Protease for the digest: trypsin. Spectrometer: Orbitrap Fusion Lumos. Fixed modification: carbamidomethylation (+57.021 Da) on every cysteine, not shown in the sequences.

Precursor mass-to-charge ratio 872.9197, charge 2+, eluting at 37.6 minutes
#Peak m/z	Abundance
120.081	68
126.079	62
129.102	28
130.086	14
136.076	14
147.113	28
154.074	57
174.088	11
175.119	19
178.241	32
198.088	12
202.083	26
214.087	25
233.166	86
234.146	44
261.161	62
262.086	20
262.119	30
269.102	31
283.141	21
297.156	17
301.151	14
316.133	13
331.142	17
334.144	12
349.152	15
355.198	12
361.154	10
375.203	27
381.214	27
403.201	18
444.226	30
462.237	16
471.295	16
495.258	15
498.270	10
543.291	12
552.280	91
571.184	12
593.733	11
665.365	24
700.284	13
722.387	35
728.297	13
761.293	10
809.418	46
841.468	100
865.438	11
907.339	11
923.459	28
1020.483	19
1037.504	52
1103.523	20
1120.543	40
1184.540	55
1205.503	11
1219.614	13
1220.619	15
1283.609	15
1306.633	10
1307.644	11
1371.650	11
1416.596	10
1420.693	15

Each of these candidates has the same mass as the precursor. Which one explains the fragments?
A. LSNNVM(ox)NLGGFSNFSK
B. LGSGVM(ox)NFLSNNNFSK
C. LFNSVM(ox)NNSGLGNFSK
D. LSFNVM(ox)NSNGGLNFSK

It's C: LFNSVM(ox)NNSGLGNFSK. b and y ions matched: 4 for A, 6 for B, 15 for C and 11 for D.

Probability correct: 0.99
Matched peaks: y1 at 147.113 | y2 at 234.146 | y3 at 381.214 | y4 at 495.258 | y5 at 552.280 | y6 at 665.365 | y7 at 722.387 | y8 at 809.418 | y9 at 923.459 | y10 at 1037.504 | y11 at 1184.540 | y12 at 1283.609 | b2 at 261.161 | b3 at 375.203 | b4 at 462.237 | y1-H2O at 129.102 | y1-NH3 at 130.086 | y10-NH3 at 1020.483 | y11-CH4SO at 1120.543 | y12-CH4SO at 1219.614 | y14-CH4SO at 1420.693 | b4-H2O at 444.226 | b5-H2O at 543.291 | a2 at 233.166 | int(NS-CO) at 174.088 | int(NS) at 202.083 | int(M(ox)N) at 262.086 | int(FN) at 262.119 | int(NSV-H2O) at 283.141 | int(NSV) at 301.151 | int(SVM(ox)-H2O) at 316.133 | int(FNS-H2O) at 331.142 | int(SVM(ox)) at 334.144 | int(FNS) at 349.152 | int(VM(ox)N) at 361.154 | imm(F) at 120.081 | y12-CH4SO isotope at 1220.619